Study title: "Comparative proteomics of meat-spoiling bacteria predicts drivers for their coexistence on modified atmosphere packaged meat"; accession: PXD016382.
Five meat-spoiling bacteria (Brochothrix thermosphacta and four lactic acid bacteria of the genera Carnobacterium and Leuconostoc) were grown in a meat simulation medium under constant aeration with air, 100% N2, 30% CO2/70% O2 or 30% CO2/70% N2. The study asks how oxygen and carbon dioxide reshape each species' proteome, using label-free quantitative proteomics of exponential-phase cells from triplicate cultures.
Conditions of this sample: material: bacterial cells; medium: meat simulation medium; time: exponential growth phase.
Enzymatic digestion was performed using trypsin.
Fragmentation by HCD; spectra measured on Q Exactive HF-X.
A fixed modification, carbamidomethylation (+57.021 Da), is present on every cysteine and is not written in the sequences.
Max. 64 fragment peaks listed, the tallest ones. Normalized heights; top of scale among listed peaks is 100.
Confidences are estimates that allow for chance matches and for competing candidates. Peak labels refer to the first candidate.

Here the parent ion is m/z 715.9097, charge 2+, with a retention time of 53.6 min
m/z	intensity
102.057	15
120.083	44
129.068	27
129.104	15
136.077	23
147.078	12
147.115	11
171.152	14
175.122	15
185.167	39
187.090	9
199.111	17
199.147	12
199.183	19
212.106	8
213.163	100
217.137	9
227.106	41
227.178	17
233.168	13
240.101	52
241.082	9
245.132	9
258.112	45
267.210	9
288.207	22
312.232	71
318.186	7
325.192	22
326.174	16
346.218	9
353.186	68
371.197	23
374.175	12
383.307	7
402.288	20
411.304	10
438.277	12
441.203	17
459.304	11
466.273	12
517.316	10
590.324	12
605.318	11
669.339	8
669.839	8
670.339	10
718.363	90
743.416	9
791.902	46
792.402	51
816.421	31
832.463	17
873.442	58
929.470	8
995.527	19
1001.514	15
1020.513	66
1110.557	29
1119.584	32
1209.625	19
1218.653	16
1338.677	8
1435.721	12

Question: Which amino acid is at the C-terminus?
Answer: Lysine (K)

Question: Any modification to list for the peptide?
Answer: The answer is no.

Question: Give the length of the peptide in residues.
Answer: Residue count: 14.

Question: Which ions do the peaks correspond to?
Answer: E immonium 102.06, F immonium 120.08, y1-H2O 129.10, y1 147.12, a2 185.17, b2 213.16, b3 312.23, int(VVF) 346.22, a4 383.31, b4 411.30, int(LVVF) 459.30, y6 590.32, y8 816.42, y9 873.44, y10 1020.51, y11 1119.58, y12 1218.65

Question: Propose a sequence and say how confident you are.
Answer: {"VLVVFGPEGGLSEK": "99%"}

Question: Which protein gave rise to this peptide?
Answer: Ribosomal RNA small subunit methyltransferase E (RAK27_05045, A0AAW9JQZ2, Carnobacterium maltaromaticum), residues 198 to 211.

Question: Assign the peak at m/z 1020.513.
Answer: Peak at m/z 1020.513, assigned y10: the last 10 residues (FGPEGGLSEK), charge 1+.

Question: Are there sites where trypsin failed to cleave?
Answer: The peptide contains none.

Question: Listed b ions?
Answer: b2, b3 and b4.